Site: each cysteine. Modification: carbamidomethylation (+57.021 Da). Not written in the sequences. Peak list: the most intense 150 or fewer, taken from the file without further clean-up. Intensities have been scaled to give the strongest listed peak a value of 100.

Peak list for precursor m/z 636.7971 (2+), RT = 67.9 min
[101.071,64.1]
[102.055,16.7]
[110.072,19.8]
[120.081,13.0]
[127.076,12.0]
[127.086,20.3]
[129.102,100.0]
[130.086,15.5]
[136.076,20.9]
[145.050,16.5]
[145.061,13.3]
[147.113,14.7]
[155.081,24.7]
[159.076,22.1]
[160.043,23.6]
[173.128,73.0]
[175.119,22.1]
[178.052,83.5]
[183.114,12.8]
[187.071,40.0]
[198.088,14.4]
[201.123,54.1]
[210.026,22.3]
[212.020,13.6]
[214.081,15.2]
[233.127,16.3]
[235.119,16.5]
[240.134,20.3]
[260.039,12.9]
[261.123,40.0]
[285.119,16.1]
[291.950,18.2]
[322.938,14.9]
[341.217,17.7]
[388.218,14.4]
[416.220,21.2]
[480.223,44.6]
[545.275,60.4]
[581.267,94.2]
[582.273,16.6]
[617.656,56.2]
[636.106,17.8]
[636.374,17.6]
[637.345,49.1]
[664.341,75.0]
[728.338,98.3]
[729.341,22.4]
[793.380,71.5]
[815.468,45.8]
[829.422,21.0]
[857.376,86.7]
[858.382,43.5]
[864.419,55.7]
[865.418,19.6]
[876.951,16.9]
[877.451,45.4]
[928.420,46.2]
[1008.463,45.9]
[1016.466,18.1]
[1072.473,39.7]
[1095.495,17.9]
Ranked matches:
* LSGSAEFTGM[+15.9949]TR	confident
Modifications: oxidation on M10 | Molecular formula: C52H85N15O20S | Calculated mass: 1271.5816 Da | Error: -1.5 ppm | Observed mass: 1271.580 Da | Order taken from the database: L1-S2, G3-S4, G9-T11
Assignments:
102.06 → Imm-E
120.08 → Imm-F
173.13 → a2
175.12 → y1
183.11 → b2-H2O
201.12 → b2
240.13 → b3-H2O
480.22 → y4
581.27 → y5
582.27 → y5 M+1
664.34 → y6-CH4SO
728.34 → y6
729.34 → y6 M+1
793.38 → b8
857.38 → y7
858.38 → y7 M+1
864.42 → y8-CH4SO
865.42 → y8-CH4SO M+1
928.42 → y8
1072.47 → y10

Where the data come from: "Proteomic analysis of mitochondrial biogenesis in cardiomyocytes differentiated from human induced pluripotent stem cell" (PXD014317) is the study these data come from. The study covers Homo sapiens and Mus musculus. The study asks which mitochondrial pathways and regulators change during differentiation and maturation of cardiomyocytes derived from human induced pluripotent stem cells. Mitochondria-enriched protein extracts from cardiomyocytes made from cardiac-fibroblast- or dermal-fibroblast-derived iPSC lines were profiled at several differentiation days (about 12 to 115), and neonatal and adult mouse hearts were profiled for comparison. Experimental condition: material: heart; time: adult (90 days); extract: mitochondria-enriched protein extract. Cleaved with trypsin. Instrument used: Q Exactive.